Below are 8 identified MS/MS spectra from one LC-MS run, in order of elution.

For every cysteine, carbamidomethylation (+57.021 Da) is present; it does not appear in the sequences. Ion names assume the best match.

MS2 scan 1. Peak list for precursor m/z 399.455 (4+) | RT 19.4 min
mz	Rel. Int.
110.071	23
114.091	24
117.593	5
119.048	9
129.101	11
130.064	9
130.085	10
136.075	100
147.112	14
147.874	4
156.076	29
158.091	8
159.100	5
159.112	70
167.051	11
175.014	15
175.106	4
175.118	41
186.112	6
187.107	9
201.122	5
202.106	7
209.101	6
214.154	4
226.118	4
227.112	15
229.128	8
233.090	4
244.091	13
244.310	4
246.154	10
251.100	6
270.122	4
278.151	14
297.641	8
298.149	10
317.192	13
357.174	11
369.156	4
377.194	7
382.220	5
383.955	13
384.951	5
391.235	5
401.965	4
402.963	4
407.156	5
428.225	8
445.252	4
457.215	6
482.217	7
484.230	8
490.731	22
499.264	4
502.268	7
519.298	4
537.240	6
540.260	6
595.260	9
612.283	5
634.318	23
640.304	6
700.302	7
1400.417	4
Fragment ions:
175.118 → y1 +R
246.154 → y2 +A
317.192 → y3 +A
159.100 → y3(2+)
445.252 → y4 +Q
490.731 → b9(2+)
540.260 → b10(2+) +V
158.091 → y1-NH3
229.128 → y2-NH3
428.225 → y4-NH3
499.264 → y5-NH3
640.304 → b6-NH3
482.217 → b9-NH3(2+)
110.071 → immonium H
Rank 1: QRGTVDAHDVAQAAR
Chance of being right: 0.90
Bonds covered: 6 of 14
Source protein: Pyruvate dehydrogenase E1 component (pdhA, A0A0K2GIK6)

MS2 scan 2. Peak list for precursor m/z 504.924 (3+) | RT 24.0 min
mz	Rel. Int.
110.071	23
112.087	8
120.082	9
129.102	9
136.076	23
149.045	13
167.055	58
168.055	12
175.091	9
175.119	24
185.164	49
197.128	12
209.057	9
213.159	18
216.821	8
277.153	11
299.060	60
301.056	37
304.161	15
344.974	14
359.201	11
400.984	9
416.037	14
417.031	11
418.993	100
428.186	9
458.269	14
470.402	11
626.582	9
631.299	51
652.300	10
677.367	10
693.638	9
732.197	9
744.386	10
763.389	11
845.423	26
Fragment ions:
175.119 → y1 +R
304.161 → y2 +E
631.299 → y5 +PTE
744.386 → y6 +I
213.159 → b2 +LV
185.164 → a2
110.071 → immonium H
112.087 → immonium R-NH3
Rank 1: LVSSSGHTIPTEER
Chance of being right: 0.90
Bonds covered: 5 of 13
Source protein: Spermidine/putrescine import ATP-binding protein PotA (potA, A0A0K2G9S3)

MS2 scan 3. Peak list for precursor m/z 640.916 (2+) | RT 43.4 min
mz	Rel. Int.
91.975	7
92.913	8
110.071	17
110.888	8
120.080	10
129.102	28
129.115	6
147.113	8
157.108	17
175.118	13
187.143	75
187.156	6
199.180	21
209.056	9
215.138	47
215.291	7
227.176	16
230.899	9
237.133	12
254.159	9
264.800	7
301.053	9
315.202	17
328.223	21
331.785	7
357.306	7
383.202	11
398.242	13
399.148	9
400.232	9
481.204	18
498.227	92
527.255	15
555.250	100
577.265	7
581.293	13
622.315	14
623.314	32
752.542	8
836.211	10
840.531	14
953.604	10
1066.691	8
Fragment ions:
147.113 → y1 +K
315.202 → y3 +PA
840.531 → y8
953.604 → y9 +I
1066.691 → y10 +I
215.138 → b2 +TI
328.223 → b3 +I
129.102 → y1-H2O
187.143 → a2
398.242 → internal IVAN
Rank 1: TIIIVANLKPAK
Chance of being right: 0.90
Bonds covered: 5 of 11
Source protein: Methionine--tRNA ligase (metG, A0A0K2GGT8)

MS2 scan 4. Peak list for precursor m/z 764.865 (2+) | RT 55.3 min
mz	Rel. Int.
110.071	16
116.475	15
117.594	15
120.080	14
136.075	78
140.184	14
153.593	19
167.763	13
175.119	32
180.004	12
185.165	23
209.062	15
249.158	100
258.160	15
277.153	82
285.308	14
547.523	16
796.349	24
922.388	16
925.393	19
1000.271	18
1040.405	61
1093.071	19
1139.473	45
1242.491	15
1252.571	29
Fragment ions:
175.119 → y1 +R
796.349 → y6
925.393 → y7 +E
1139.473 → y9 +VD
1252.571 → y10 +L
277.153 → b2 +YI
249.158 → a2
136.075 → immonium Y
Rank 1: YILVDEYQDTNR
Chance of being right: 0.90
Bonds covered: 5 of 11
Source protein: DNA 3'-5' helicase (NITMOv2_1186, A0A0K2G9J8)

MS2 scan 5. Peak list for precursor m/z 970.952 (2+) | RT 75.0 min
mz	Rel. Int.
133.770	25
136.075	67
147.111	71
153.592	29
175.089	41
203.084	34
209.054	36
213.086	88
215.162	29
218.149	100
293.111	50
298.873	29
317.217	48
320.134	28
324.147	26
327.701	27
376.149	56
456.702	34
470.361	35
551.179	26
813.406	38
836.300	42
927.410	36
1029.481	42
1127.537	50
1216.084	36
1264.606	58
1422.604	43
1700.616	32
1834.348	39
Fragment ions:
147.111 → y1 +K
218.149 → y2 +A
317.217 → y3 +V
813.406 → y7
1127.537 → y9 +WQ
1264.606 → y10 +H
203.084 → b2 +MA
175.089 → a2
376.149 → internal PDY
136.075 → immonium Y
Rank 1: MAPDYVHWQGFYEVAK
Chance of being right: 0.90
Bonds covered: 7 of 15
Source protein: Putative octaheme cytochrome c (NITMOv2_1281, A0A0K2GA08)

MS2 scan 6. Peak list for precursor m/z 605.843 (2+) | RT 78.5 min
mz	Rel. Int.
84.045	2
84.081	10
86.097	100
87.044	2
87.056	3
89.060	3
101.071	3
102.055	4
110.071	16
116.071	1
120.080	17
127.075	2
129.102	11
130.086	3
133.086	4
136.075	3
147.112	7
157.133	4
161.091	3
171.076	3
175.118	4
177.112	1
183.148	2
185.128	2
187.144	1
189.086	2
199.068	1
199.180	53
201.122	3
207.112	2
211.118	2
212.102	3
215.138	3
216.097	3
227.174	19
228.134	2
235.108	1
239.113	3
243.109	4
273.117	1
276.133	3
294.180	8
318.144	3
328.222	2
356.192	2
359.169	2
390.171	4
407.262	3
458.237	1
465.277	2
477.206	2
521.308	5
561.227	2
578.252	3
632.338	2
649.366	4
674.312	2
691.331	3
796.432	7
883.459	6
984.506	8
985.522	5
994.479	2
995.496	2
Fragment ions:
147.112 → y1 +K
294.180 → y2 +F
407.262 → y3 +I
521.308 → y4 +N
649.366 → y5 +Q
796.432 → y6 +F
883.459 → y7 +S
984.506 → y8 +T
227.174 → b2 +LL
328.222 → b3 +T
129.102 → y1-H2O
130.086 → y1-NH3
632.338 → y5-NH3
199.180 → a2
161.091 → internal TS-CO
171.076 → internal TS-H2O
187.144 → internal LT-CO
189.086 → internal TS
207.112 → internal SF-CO
215.138 → internal LT
228.134 → internal NI
235.108 → internal SF
243.109 → internal QN
276.133 → internal FQ
356.192 → internal QNI
477.206 → internal SFQN
84.045 → immonium Q-NH3
84.081 → immonium K-NH3
86.097 → immonium L/I
87.056 → immonium N
101.071 → immonium Q
120.080 → immonium F
Rank 1: LLTSFQNIFK
Chance of being right: 0.99
Bonds covered: 8 of 9
Source protein: Protein translocase subunit SecY (secY, A0A0K2G9W1)

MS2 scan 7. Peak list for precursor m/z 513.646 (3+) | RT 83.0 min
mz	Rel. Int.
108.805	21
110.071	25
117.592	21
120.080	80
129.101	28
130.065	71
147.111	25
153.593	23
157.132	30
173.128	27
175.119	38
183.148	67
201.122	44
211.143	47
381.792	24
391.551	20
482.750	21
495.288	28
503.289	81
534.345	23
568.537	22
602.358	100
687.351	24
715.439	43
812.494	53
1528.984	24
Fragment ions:
175.119 → y1 +R
503.289 → y4 +TQV
602.358 → y5 +V
715.439 → y6 +L
812.494 → y7 +P
495.288 → b5-H2O
Rank 1: QALSLLTPLVTQVR
Chance of being right: 0.90
Bonds covered: 5 of 13
Source protein: DNA 3'-5' helicase (NITMOv2_2264, A0A0K2GCJ6)

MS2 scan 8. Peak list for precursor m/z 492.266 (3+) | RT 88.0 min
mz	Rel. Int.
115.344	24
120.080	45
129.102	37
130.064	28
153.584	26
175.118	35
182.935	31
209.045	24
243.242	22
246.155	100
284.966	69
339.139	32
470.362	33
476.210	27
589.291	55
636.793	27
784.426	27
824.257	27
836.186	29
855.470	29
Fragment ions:
175.118 → y1 +R
246.155 → y2 +A
476.210 → y4 +DD
589.291 → y5 +L
120.080 → immonium F
Rank 1: LVEAFLGGVLDDAR
Chance of being right: 0.90
Bonds covered: 4 of 13
Source protein: Putative Outer membrane protein TolC (NITMOv2_2412, A0A0K2GDZ7)

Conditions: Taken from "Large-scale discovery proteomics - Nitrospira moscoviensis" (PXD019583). Biological source: Nitrospira moscoviensis. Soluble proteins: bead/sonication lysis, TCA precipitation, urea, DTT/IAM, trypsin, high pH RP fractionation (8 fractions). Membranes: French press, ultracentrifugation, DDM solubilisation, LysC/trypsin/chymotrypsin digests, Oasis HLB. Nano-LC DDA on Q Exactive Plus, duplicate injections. Conditions of this sample: run type: fraction series; strain: M-1; genome: NZ_CP011801.1; material: cells; medium: NOB mineral salts medium with nitrite; setting: membrane bioreactor, steady state; extract: soluble protein fraction, high pH reversed-phase fractionated; fraction: high pH fraction 8. The protease here was trypsin.